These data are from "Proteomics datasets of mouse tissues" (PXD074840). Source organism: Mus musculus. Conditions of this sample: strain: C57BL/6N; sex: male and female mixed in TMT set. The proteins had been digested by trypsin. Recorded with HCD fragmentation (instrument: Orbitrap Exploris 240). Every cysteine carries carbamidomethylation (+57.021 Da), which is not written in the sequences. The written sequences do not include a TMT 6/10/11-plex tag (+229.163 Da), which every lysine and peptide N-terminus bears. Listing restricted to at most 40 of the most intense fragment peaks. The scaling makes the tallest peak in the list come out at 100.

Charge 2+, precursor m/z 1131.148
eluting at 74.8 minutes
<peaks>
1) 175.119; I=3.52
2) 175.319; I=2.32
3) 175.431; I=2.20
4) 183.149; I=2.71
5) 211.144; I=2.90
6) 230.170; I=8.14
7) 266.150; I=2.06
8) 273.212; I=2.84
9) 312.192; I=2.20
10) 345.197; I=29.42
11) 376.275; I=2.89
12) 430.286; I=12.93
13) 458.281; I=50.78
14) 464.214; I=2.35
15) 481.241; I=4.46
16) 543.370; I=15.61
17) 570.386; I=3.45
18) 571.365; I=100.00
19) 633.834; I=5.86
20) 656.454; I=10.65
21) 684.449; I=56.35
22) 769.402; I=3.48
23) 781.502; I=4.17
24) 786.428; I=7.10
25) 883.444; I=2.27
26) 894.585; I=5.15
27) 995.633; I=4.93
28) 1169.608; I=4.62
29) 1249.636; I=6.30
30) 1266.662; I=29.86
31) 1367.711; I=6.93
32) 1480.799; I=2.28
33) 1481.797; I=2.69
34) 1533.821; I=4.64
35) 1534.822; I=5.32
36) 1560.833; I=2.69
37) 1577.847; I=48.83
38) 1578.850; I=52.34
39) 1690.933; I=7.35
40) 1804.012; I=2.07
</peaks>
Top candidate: DLLLPITPPATNPLLQCR, probability 99%
Modified residues: only the fixed ones; Molecular formula: C99[13C]4H174N25[15N]O28S; Monoisotopic mass: 2260.2816 Da; Share of listed intensity explained: 95%; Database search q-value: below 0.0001; From protein: Mitochondrial amidoxime-reducing component 1 (Mtarc1, Q9CW42); Location: 136-153; Protein's organism: Mus musculus
Peak assignments:
<peaks>
1) 175.119; I=3.52 = y1
2) 175.319; I=2.32 = ?
3) 175.431; I=2.20 = ?
4) 183.149; I=2.71 = int. LP-CO
5) 211.144; I=2.90 = int. LP
6) 230.170; I=8.14 = whole tag
7) 266.150; I=2.06 = int. PPA
8) 273.212; I=2.84 = ?
9) 312.192; I=2.20 = int. PIT
10) 345.197; I=29.42 = b1
11) 376.275; I=2.89 = ?
12) 430.286; I=12.93 = a2
13) 458.281; I=50.78 = b2
14) 464.214; I=2.35 = ?
15) 481.241; I=4.46 = int. PPATN
16) 543.370; I=15.61 = a3
17) 570.386; I=3.45 = ?
18) 571.365; I=100.00 = b3
19) 633.834; I=5.86 = y11++
20) 656.454; I=10.65 = a4
21) 684.449; I=56.35 = b4
22) 769.402; I=3.48 = y6-NH3
23) 781.502; I=4.17 = b5
24) 786.428; I=7.10 = y6
25) 883.444; I=2.27 = y7-NH3
26) 894.585; I=5.15 = b6
27) 995.633; I=4.93 = b7
28) 1169.608; I=4.62 = y10
29) 1249.636; I=6.30 = y11-NH3
30) 1266.662; I=29.86 = y11
31) 1367.711; I=6.93 = y12
32) 1480.799; I=2.28 = y13
33) 1481.797; I=2.69 = y13 iso1
34) 1533.821; I=4.64 = ?
35) 1534.822; I=5.32 = ?
36) 1560.833; I=2.69 = y14-NH3
37) 1577.847; I=48.83 = y14
38) 1578.850; I=52.34 = y14 iso1
39) 1690.933; I=7.35 = y15
40) 1804.012; I=2.07 = y16
</peaks>